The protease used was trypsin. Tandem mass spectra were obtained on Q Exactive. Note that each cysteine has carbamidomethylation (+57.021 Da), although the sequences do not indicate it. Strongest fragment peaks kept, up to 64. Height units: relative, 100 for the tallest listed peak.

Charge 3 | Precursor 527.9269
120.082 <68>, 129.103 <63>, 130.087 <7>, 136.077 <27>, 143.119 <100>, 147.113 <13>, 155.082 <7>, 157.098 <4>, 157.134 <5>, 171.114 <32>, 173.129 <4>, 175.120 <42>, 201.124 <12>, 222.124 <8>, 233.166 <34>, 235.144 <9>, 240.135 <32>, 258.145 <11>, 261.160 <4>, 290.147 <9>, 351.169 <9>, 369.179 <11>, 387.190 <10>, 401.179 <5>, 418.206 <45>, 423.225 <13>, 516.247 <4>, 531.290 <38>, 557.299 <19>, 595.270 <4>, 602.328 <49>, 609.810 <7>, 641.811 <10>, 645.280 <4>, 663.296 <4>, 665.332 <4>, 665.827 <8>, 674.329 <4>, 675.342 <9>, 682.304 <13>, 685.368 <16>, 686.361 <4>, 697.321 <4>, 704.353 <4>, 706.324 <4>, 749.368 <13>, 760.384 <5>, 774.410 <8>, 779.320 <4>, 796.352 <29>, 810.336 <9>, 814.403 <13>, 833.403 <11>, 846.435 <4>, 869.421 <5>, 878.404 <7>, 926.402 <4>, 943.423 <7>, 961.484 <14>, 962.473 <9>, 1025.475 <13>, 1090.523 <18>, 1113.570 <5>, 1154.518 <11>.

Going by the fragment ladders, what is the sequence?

The uncharged mass of the precursor at m/z 527.9269 (3+) is 1580.759 Da.

Start at 19.018 (water plus a proton) and follow the y series from the C-terminus:
y1 175.120: +156.102 = R
y2 290.147: +115.027 = D
y3 418.206: +128.059 = Q
y4 531.290: +113.084 = L/I
y5 602.328: +71.038 = A
y6 749.368: +147.040 = M(+15.99)
y7 878.404: +129.036 = E
y8 1025.475: +147.071 = F
y9 1154.518: +129.043 = E
Gap from the last y ion to MH+: 427.25 = a stretch that the mass alone does not identify

For the b series, read from the N-terminus and start from a proton (1.007):
b2 171.114: +170.107 = possibly A + V, or G + L/I
b(n) 557.299: +386.185 = a stretch that the mass alone does not identify
b(n) 704.353: +147.054 = F
b(n) 833.403: +129.050 = E

Joining the ladders at b 171.114 and y 1154.518: 257.14 = possibly E + K, or R + T

So far the sequence reads {170.107}{257.14}EFEM[+15.9949]ALQDR, with masses in place of the unread parts. Any L could be I.

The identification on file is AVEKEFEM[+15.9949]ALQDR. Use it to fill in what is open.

AV weighs 170.106, for the gap of 170.107.
EK weighs 257.138, for the gap of 257.14.
Whole peptide: calculated 1580.750 Da, measured 1580.759.

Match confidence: secure
Ion assignments:
120.082: F immonium
143.119: a2
171.114: b2
175.120: y1
240.135: internal-EK-H2O
258.145: internal-EK
290.147: y2
369.179: internal-EKE-H2O
387.190: internal-EKE
401.179: y3-NH3
418.206: y3
531.290: y4
557.299: b5
602.328: y5
609.810: y10-CH4SO²⁺
641.811: y10²⁺
674.329: y11-CH4SO²⁺
685.368: y6-CH4SO
686.361: b6-H2O
697.321: y11-H2O²⁺
704.353: b6
706.324: y11²⁺
749.368: y6
814.403: y7-CH4SO
833.403: b7
878.404: y7
961.484: y8-CH4SO
1025.475: y8
1090.523: y9-CH4SO
1154.518: y9